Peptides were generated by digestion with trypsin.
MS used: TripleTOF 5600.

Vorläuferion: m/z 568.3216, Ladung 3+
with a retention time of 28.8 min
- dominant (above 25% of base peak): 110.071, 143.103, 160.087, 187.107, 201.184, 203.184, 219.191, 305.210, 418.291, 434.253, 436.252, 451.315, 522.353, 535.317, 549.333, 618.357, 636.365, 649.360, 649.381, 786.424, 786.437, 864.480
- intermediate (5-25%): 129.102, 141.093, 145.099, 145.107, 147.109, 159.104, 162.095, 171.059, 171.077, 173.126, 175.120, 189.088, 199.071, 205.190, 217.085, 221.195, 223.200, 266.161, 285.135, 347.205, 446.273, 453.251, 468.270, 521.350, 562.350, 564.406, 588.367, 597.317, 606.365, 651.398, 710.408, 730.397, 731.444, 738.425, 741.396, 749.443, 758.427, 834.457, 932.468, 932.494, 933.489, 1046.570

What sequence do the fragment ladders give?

The precursor sits at m/z 568.3216 with charge 3+, so the neutral mass is 1701.943 Da.

y ladder from the C-terminus, baseline water + proton = 19.018:
y1 451.315: +432.297 = K(+304.21)
y2 522.353: +71.038 = A
y3 651.398: +129.045 = E
y4 738.425: +87.027 = S
The gap from the last y ion to the whole peptide (MH+) is 964.53, which corresponds to a stretch that the mass alone does not identify

Take a proton (1.007) as the start and read the b series from the N-terminus:
b1 418.291: +417.284 = L/I with the terminal +304.21
b2 549.333: +131.042 = M
b3 636.365: +87.032 = S
b4 749.443: +113.078 = L/I
b5 864.480: +115.037 = D

Across the two ladders, b 864.480 to the complement of y 738.425: 101.05 = T

Match = [iTRAQ8plex]-IMSIDTSEAK[iTRAQ8plex], mass (calc.) = 1701.943 Da. The masses do not tell L from I, so that choice is not read from the ladders.

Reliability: secure, 99%
Fragment annotation: y(1) +K[iTRAQ8plex] 451.315, y(2) +A 522.353, y(3) +E 651.398, y(4) +S 738.425, b(1) +[iTRAQ8plex]-I 418.291, b(2) +M 549.333, b(3) +S 636.365, b(4) +I 749.443, b(5) +D 864.480, b(3)-H2O 618.357, b(4)-H2O 731.444, cleaved tag 305.210